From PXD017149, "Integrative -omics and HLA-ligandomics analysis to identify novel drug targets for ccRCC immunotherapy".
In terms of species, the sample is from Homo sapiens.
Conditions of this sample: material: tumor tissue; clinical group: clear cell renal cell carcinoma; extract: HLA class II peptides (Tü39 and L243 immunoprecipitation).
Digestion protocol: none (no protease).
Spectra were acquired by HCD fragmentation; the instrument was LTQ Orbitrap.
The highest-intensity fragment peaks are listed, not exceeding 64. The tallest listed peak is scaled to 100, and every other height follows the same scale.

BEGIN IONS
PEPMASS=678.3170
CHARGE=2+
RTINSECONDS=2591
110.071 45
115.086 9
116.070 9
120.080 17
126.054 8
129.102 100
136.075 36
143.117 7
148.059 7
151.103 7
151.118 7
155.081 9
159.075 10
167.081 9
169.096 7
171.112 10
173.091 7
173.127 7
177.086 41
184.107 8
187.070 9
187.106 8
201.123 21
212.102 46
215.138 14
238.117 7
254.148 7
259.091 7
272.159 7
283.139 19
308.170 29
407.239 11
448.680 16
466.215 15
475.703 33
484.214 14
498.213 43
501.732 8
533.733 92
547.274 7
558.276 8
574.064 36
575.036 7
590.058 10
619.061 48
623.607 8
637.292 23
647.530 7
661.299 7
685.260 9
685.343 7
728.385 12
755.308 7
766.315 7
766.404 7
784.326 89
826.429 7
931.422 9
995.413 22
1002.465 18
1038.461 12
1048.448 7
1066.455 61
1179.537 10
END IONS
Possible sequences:
1. VAHVDDM(+15.99)PNALSA, probability 0.99
Mods: oxidation on M7 | Formula: C56H90N16O21S | Calculated monoisotopic mass: 1354.6187 Da | Explained intensity: 54% | Backbone bonds with an ion: 8 of 12 | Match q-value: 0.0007 | From protein: Hemoglobin subunit alpha (HBA1, P69905) | Position in protein: 71-83
Peak labels: 110.071 is Imm-H | 143.117 is a2 | 159.075 is y2-H2O | 171.112 is b2 | 173.127 is internal LS-CO | 177.086 is y2 | 184.107 is internal PN-CO | 201.123 is internal LS | 212.102 is internal PN | 272.159 is y3-H2O | 283.139 is internal PNA | 308.170 is b3 | 407.239 is b4 | 498.213 is b9 2+ | 533.733 is b10 2+ | 637.292 is b6 | 766.315 is b7-H2O | 784.326 is b7 | 931.422 is b9-CH4SO | 995.413 is b9 | 1002.465 is b10-CH4SO | 1038.461 is a10 | 1048.448 is y10 | 1066.455 is b10 | 1179.537 is b11